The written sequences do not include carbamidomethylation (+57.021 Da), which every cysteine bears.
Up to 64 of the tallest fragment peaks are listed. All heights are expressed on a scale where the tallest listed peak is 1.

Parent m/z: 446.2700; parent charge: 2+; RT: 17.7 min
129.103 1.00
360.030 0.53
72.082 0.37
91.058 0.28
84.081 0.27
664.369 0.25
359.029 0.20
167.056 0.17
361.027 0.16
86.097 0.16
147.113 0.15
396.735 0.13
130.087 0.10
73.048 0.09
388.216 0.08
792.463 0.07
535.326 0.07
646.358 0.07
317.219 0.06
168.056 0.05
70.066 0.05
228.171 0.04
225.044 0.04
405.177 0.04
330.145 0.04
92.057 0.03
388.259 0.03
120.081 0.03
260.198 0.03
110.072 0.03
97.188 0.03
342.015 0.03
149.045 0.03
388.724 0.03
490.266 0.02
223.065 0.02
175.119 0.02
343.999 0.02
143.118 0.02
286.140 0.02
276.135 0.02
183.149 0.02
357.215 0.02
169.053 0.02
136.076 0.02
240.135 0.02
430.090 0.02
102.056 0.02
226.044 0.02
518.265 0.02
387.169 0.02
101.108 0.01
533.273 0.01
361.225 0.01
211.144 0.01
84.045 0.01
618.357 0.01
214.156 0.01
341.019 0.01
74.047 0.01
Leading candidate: VKEFAGIK - 99%
Mods: none
Error: +3.2 ppm
Explained intensity: 58%
Bonds covered: 7 of 7
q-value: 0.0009
Neutral mass: 890.525 Da
Order not shown by the fragments: none
Assignments: 147.113 [y1], 260.198 [y2], 317.219 [y3], 388.259 [y4], 535.326 [y5], 664.369 [y6], 792.463 [y7], 396.735 [y7²⁺], 228.171 [b2], 357.215 [b3], 129.103 [y1-H2O], 130.087 [y1-NH3], 646.358 [y6-H2O], 211.144 [b2-NH3], 276.135 [int. FAG], 405.177 [int. EFAG], 72.082 [Imm-V], 84.045 [Imm-E-H2O], 84.081 [Imm-K-NH3], 86.097 [Imm-L/I], 101.108 [Imm-K], 102.056 [Imm-E], 120.081 [Imm-F]

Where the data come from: Six edible insect species were profiled by nanoflow LC-MS/MS to build homology-based protein databases and detect allergens. The design compares species rather than treatments. Recorded for this sample: material: dried whole insect powder. Peptides were produced with trypsin as the protease. The measurements were made on Q Exactive HF.